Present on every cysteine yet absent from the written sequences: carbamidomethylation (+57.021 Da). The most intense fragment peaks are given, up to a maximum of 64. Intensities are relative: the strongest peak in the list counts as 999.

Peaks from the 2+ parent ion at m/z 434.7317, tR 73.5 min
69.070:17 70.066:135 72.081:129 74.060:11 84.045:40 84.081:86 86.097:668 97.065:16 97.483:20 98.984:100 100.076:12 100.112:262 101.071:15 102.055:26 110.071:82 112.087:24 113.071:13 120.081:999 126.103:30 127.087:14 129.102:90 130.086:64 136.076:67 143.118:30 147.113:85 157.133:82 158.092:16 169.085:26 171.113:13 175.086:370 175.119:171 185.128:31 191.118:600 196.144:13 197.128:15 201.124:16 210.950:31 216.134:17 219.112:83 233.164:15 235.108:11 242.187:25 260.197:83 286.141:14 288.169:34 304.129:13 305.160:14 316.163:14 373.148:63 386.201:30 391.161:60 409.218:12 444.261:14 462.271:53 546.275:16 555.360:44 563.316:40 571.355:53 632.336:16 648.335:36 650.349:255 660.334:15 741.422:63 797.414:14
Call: AFSTW[+15.9949]LK (0.90)
Calculated monoisotopic mass: 867.4491 Da | Mass error: -0.2 ppm | Cleavages seen: 6 of 6 | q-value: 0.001 | Taxon: Mus musculus | Order not fixed by the main ion series: none
Matched peaks: 74.060 is imm(T); 84.081 is imm(K-NH3); 86.097 is imm(L/I); 120.081 is imm(F); 129.102 is y1-H2O; 130.086 is y1-NH3; 147.113 is y1; 191.118 is a2; 219.112 is b2; 235.108 is int(FS); 242.187 is y2-H2O; 260.197 is y2; 288.169 is int(W[+15.9949]L-CO); 304.129 is int(TW[+15.9949]); 316.163 is int(W[+15.9949]L); 373.148 is int(STW[+15.9949]-H2O); 391.161 is int(STW[+15.9949]); 444.261 is y3-H2O; 462.271 is y3; 563.316 is y4; 632.336 is y5-H2O; 650.349 is y5; 797.414 is y6

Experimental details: The biological source of the sample is Mus musculus. Sample conditions: strain: Pkd1 flox/flox; Pax8rtTA; TetOCre; material: primary kidney cell culture; extract: anti-Anks3 immunoprecipitate, 75 kDa gel band. Protease used: trypsin. Spectra were acquired on Q Exactive Plus.